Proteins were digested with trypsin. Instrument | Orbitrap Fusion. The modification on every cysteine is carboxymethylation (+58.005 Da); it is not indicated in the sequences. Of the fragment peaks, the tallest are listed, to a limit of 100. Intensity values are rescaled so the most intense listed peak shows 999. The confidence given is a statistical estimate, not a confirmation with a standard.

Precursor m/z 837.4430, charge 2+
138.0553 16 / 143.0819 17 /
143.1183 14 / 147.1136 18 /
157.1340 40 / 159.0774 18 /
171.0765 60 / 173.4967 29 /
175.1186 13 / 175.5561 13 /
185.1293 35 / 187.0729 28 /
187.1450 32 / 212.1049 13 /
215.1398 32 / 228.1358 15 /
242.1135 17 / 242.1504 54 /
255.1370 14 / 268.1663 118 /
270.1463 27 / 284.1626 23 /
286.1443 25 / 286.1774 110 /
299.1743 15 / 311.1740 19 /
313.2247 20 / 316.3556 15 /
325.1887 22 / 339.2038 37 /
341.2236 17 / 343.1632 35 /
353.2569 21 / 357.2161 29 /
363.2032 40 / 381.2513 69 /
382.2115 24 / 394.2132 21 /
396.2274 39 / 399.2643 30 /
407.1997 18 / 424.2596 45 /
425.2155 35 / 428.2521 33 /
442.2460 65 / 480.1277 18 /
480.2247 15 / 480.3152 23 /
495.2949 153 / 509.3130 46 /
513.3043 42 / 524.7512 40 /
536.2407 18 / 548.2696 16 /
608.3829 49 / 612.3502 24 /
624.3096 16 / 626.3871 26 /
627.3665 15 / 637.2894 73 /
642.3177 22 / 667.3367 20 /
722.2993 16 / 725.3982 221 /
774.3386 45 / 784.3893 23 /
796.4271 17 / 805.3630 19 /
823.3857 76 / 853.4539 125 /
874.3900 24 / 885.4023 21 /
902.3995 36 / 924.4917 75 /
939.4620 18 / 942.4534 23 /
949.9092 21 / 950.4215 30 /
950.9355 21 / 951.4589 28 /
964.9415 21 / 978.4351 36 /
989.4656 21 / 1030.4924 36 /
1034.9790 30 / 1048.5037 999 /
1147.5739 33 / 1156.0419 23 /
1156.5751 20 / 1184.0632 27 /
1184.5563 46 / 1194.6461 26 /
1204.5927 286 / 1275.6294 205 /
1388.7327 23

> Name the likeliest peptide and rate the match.
1. AITIAGVPQSVTECVK (confidence 99%)

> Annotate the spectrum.
m/z 147.1136: y1
m/z 407.1997: y3
m/z 536.2407: y4
m/z 637.2894: y5
m/z 823.3857: y7
m/z 951.4589: y8
m/z 1048.5037: y9
m/z 524.7512: y9(2+)
m/z 1147.5739: y10
m/z 1204.5927: y11
m/z 1275.6294: y12
m/z 185.1293: b2
m/z 286.1774: b3
m/z 399.2643: b4
m/z 626.3871: b7
m/z 1030.4924: y9-H2O
m/z 268.1663: b3-H2O
m/z 381.2513: b4-H2O
m/z 509.3130: b6-H2O
m/z 608.3829: b7-H2O
m/z 157.1340: a2
m/z 187.1450: internal IT-CO
m/z 215.1398: internal IT
m/z 228.1358: internal AGV
m/z 242.1504: internal IAG
m/z 325.1887: internal VPQ
m/z 382.2115: internal GVPQ

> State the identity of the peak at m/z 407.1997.
The peak at m/z 407.1997 belongs to y3, i.e. the last 3 residues (CVK), charge 1+.

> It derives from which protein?
Poly(rC) binding protein 1 (PCBP1, A0A8D1RAQ4), residues 145 to 160.

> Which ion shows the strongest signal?
m/z 1048.5037 is assigned as y9, that is, the last 9 residues (PQSVTECVK), charge 1+.

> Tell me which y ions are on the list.
y1, y3, y4, y5, y7, y8, y9, y10, y11 and y12.